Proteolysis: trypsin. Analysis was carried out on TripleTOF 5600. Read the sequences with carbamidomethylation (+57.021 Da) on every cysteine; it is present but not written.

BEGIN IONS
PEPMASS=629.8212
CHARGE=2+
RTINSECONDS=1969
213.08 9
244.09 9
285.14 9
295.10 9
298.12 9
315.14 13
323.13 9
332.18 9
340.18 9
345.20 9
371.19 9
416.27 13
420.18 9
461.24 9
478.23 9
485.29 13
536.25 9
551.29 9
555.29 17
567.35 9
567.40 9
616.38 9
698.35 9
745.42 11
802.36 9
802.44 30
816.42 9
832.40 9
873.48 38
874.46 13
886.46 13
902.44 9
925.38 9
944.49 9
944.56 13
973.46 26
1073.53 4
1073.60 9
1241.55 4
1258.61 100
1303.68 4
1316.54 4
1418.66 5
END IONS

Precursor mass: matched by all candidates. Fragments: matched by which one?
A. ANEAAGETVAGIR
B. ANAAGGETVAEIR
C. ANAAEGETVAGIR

A, i.e. ANEAAGETVAGIR.

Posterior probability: 99%
Annotated peaks: 873.48 [y9] | 802.44 [y8] | 315.14 [b3] | 416.27 [y4] | 745.42 [y7] | 616.38 [y6]